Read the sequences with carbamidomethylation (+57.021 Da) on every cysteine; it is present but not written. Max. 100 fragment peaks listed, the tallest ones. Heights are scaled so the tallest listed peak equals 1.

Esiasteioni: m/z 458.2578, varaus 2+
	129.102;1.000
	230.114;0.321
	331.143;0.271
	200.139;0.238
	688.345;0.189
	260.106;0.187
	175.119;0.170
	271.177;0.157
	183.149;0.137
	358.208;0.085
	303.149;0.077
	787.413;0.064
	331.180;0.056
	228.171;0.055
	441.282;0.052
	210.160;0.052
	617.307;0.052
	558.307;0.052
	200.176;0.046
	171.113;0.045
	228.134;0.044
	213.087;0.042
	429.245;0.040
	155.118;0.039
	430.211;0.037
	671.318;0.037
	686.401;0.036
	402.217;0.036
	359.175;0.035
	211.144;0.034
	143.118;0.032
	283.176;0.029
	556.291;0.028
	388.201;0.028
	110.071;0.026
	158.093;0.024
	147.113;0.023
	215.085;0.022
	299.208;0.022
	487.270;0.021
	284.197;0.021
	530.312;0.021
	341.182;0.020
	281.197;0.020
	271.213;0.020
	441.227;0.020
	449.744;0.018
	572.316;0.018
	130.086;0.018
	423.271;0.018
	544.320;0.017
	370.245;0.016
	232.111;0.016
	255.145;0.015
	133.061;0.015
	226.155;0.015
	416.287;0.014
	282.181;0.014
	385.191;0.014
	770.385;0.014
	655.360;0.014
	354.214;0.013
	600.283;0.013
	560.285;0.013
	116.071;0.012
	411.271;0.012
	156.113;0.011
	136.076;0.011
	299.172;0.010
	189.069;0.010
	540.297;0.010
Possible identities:
1. KVAGMAKPN, near certain
Modifications: none
Calculated monoisotopic mass: 914.5008 Da
Precursor error: +0.3 ppm
Protein's organism: Homo sapiens
Neutral mass: 914.501 Da
Order not shown by the fragments: none
Peaks accounted for:
- y1, 133.061
- a2, 200.176
- b2-H2O, 210.160
- b2-NH3, 211.144
- y2-NH3, 213.087
- internal-VAG, 228.134
- b2, 228.171
- y2, 230.114
- internal-AGM, 260.106
- a3, 271.213
- b3-H2O, 281.197
- b3-NH3, 282.181
- b3, 299.208
- internal-AGMA, 331.143
- internal-MAK, 331.180
- y3-NH3, 341.182
- y3, 358.208
- internal-VAGM, 359.175
- internal-GMAK, 388.201
- y4, 429.245
- p-NH3++, 449.744
- b5, 487.270
- a6, 530.312
- b6-H2O, 540.297
- b6, 558.307
- y5, 560.285
- y6-NH3, 600.283
- y6, 617.307
- y7-NH3, 671.318
- b7, 686.401
- y7, 688.345
- y8-NH3, 770.385
- y8, 787.413

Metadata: Derived from Homo sapiens. Experimental condition: clinical group: histologically normal; time: adult; material: urinary bladder; extract: basic reversed-phase peptide fractionation; method: basic reversed-phase fractionation, LTQ Orbitrap Elite; fraction: 19. The spectra were recorded with HCD fragmentation.